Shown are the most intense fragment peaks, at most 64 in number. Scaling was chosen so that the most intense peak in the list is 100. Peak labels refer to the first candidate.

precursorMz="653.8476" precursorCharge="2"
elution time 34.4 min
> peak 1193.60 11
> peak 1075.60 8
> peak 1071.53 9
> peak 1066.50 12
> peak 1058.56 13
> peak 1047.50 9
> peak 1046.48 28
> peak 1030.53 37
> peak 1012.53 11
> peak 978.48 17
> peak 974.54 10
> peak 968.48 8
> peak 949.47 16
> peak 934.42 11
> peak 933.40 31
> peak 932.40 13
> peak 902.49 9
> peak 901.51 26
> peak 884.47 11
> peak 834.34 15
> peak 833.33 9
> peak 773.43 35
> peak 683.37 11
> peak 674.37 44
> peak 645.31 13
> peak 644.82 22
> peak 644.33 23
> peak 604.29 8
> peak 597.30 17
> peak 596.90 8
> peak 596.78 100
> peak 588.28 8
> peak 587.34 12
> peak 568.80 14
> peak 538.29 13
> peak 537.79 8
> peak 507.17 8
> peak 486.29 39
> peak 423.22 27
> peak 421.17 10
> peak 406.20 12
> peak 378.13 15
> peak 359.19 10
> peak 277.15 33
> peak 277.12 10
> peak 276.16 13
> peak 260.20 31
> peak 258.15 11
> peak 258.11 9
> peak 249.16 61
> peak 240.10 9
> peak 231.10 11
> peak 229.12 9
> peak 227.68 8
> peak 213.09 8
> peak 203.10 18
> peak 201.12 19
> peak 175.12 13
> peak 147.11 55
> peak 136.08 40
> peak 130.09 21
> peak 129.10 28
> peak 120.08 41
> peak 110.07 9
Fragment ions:
y_1 +K: 147.11
y_2 +I: 260.20
y_4 +PE: 486.29
y_5 +T: 587.34
y_6 +S: 674.37
y_7 +V: 773.43
y_8 +Q: 901.51
y_9 +E: 1030.53
y_10 +Y: 1193.60
y_10(2+): 597.30
b_2 +LY: 277.15
b_3 +E: 406.20
b_9: 1047.50
y_1-H2O: 129.10
y_1-NH3: 130.09
y_8-NH3: 884.47
y_9-H2O: 1012.53
a_2: 249.16
internal EQ-H2O: 240.10
internal EQ: 258.11
internal YEQ: 421.17
imm Y: 136.08
What it could be:
1. LYEQVSTPEIK (prob. 0.99)
Chemical formula: C59H95N13O20
Monoisotopic mass: 1305.6816 Da
Precursor mass error: -0.8 ppm
Backbone bonds with an ion: 9 of 10
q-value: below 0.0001
Source protein: Signaling lymphocytic activation molecule (SLAMF1, Q13291)
Protein positions: 137-147
Organism: Homo sapiens
Order taken from the database: P8-E9

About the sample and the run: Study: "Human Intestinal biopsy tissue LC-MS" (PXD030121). Material from Homo sapiens was analysed. Experimental condition: material: colon biopsy tissue; clinical group: severe ulcerative colitis; treatment: none (no infliximab history). Enzymatic digestion was performed using trypsin. Which instrument and fragmentation? Orbitrap Exploris 480 and HCD.